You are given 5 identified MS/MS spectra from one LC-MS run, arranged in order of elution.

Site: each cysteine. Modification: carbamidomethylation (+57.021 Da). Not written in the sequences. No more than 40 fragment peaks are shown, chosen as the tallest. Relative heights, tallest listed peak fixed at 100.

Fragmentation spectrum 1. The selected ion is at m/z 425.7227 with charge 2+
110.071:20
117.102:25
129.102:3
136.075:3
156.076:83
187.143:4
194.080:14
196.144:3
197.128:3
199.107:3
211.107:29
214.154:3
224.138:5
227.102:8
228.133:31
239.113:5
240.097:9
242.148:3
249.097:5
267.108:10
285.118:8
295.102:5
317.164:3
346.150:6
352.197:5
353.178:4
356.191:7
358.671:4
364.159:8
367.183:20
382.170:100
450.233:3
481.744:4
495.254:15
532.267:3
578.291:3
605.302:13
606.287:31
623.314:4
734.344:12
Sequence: VQQLPEH
Estimated probability: 99%
Alternative assignments: none
Formula: C37H59N11O12
Calculated mass: 849.4345 Da
Assignments:
m/z 110.07: immonium H
m/z 156.08: y1
m/z 199.11: int(PE-CO)
m/z 211.11: b2-NH3
m/z 214.15: int(QL-CO)
m/z 227.10: int(PE)
m/z 228.13: b2
m/z 242.15: int(QL)
m/z 267.11: y2-H2O
m/z 285.12: y2
m/z 356.19: b3
m/z 364.16: y3-H2O
m/z 367.18: y6-H2O++
m/z 382.17: y3
m/z 495.25: y4
m/z 605.30: y5-H2O
m/z 606.29: y5-NH3
m/z 623.31: y5
m/z 734.34: y6-NH3

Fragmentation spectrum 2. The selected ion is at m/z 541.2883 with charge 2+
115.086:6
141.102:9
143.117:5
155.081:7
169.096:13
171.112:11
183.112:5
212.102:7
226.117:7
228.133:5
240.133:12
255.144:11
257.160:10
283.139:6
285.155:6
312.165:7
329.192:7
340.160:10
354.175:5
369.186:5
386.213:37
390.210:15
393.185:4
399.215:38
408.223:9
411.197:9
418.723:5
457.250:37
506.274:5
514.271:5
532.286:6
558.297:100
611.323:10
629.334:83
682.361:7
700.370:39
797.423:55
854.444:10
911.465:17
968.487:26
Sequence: LGGGPAATAGGPR
Estimated probability: 99%
Alternative assignments: none
Formula: C45H76N16O15
Calculated mass: 1080.5676 Da
Assignments:
m/z 141.10: int(PA-CO)
m/z 143.12: a2
m/z 155.08: int(GP)
m/z 169.10: int(PA)
m/z 171.11: b2
m/z 212.10: int(GGP)
m/z 226.12: int(GPA)
m/z 228.13: b3
m/z 240.13: int(PAA)
m/z 255.14: y2-NH3
m/z 257.16: a4
m/z 283.14: int(GGPA)
m/z 285.16: b4
m/z 312.17: y3-NH3
m/z 329.19: y3
m/z 369.19: y4-NH3
m/z 386.21: y4
m/z 390.21: y9-H2O++
m/z 399.22: y9++
m/z 418.72: y10-H2O++
m/z 457.25: y5
m/z 506.27: b7-H2O
m/z 532.29: precursor-H2O++
m/z 558.30: y6
m/z 611.32: y7-H2O
m/z 629.33: y7
m/z 682.36: y8-H2O
m/z 700.37: y8
m/z 797.42: y9
m/z 854.44: y10
m/z 911.47: y11
m/z 968.49: y12

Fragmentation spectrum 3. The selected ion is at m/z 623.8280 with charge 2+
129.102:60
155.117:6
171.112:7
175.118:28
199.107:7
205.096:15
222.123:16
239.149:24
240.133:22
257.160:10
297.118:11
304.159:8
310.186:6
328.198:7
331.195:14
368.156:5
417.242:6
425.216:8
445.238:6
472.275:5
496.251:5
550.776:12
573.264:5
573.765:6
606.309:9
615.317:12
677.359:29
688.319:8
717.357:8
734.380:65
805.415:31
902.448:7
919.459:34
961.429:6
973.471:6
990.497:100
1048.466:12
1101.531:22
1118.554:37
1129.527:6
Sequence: KQANAGPYLER
Estimated probability: 99%
Alternative assignments: none
Formula: C54H87N17O17
Calculated mass: 1245.6466 Da
Assignments:
m/z 175.12: y1
m/z 239.15: b2-H2O
m/z 240.13: b2-NH3
m/z 257.16: b2
m/z 304.16: y2
m/z 310.19: b3-H2O
m/z 328.20: b3
m/z 417.24: y3
m/z 425.22: b4-NH3
m/z 496.25: b5-NH3
m/z 550.78: y10-H2O++
m/z 615.32: precursor-NH3++
m/z 677.36: y5
m/z 717.36: y6-NH3
m/z 734.38: y6
m/z 805.42: y7
m/z 919.46: y8
m/z 973.47: y9-NH3
m/z 990.50: y9
m/z 1101.53: y10-NH3
m/z 1118.55: y10

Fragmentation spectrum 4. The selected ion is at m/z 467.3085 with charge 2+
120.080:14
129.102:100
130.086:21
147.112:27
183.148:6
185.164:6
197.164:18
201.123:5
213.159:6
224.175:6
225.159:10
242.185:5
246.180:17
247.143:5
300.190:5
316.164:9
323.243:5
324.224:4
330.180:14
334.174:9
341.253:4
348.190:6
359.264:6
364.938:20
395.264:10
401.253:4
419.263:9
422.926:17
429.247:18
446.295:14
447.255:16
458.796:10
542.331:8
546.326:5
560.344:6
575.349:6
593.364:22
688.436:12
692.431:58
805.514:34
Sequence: KLVFSLVK
Estimated probability: 99%
Alternative assignments: none
Formula: C46H80N10O10
Calculated mass: 932.6059 Da
Assignments:
m/z 120.08: immonium F
m/z 129.10: y1-H2O
m/z 130.09: y1-NH3
m/z 147.11: y1
m/z 185.16: int(LV-CO)
m/z 201.12: int(SL)
m/z 213.16: int(LV)
m/z 224.18: b2-H2O
m/z 225.16: b2-NH3
m/z 242.19: b2
m/z 246.18: y2
m/z 247.14: int(VF)
m/z 300.19: int(SLV)
m/z 316.16: int(VFS-H2O)
m/z 323.24: b3-H2O
m/z 324.22: b3-NH3
m/z 330.18: int(FSL-H2O)
m/z 334.17: int(VFS)
m/z 341.25: b3
m/z 348.19: int(FSL)
m/z 359.26: y3
m/z 446.30: y4
m/z 447.26: int(LVFS)
m/z 458.80: precursor-NH3++
m/z 575.35: b5
m/z 593.36: y5
m/z 688.44: b6
m/z 692.43: y6
m/z 805.51: y7

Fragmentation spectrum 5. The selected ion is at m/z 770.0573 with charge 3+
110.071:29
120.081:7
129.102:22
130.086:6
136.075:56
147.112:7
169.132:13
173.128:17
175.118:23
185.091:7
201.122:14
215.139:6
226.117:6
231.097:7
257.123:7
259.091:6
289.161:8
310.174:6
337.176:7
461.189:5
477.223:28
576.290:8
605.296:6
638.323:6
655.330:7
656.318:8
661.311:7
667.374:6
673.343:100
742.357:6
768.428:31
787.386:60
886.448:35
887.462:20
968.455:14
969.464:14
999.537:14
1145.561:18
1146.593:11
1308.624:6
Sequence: [Acetyl]-ESVKTVTTEEYLVNPVGMNR
Estimated probability: 90%
Alternative assignments: none
Formula: C99H162N26O35S
Calculated mass: 2307.1417 Da
Assignments:
m/z 136.08: immonium Y
m/z 173.13: int(TV-CO)
m/z 175.12: y1
m/z 201.12: int(TV)
m/z 231.10: a2
m/z 259.09: b2
m/z 289.16: y2
m/z 337.18: y6++
m/z 461.19: int(TTEE)
m/z 477.22: y4
m/z 576.29: y5
m/z 656.32: y6-NH3
m/z 673.34: y6
m/z 787.39: y7
m/z 886.45: y8
m/z 999.54: y9

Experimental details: In terms of species, the sample is from Homo sapiens. Fragmentation type: HCD.